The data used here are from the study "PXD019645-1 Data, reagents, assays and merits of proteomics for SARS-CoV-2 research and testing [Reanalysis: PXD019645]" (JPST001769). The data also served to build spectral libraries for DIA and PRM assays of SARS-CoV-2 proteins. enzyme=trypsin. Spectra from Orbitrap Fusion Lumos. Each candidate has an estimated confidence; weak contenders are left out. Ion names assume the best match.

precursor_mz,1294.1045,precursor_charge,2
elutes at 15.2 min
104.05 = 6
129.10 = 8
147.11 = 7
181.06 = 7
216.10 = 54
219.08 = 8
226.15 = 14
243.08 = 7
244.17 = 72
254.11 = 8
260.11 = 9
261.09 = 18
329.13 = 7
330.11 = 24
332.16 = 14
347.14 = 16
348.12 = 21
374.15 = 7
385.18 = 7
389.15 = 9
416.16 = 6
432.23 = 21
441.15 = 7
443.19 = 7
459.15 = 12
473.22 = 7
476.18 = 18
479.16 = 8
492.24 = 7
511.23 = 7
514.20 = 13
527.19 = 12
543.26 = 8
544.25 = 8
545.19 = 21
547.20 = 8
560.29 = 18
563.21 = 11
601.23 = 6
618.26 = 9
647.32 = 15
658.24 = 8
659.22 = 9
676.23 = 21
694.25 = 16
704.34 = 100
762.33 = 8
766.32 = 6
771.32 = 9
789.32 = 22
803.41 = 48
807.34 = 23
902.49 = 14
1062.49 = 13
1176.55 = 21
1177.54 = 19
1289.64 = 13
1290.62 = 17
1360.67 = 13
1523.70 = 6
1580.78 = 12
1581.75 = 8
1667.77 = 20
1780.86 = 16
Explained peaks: 147.11 y1 +K, 244.17 y2 +P, 432.23 y4 +GM, 560.29 y5 +Q, 647.32 y6 +S, 704.34 y7 +G, 803.41 y8 +V, 1176.55 y11 +NC[Carbamidomethyl]V, 1289.64 y12 +L, 1360.67 y13 +A, 1667.77 y16 +SGY, 1780.86 y17 +I, 216.10 b2 +SQ, 347.14 b3 +M, 476.18 b4 +E, 563.21 b5 +S, 694.25 b6 +M, 807.34 b7 +L, 129.10 y1-H2O, 226.15 y2-H2O, 543.26 y5-NH3, 329.13 b3-H2O, 330.11 b3-NH3, 459.15 b4-NH3, 789.32 b7-H2O, 219.08 SM internal, 243.08 ME-H2O internal, 260.11 QM internal, 261.09 ME internal, 332.16 SML internal, 348.12 MES internal, 374.15 NC[Carbamidomethyl]V internal, 389.15 QME internal, 473.22 NC[Carbamidomethyl]VV internal, 479.16 MESM internal, 104.05 Imm-M
Plausible peptides:
#1 SQMESMLISGYALNC[Carbamidomethyl]VVGSQGMPK - 99%
Modified residues: carbamidomethylation on C15
Theoretical neutral mass: 2586.1950 Da
Precursor error: -0.2 ppm
Explained intensity: 72%
Backbone bonds with an ion: 17 of 23
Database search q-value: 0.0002
Order not fixed by the main ion series: S1-Q2, S9-Y11, N14-V16, G21-M22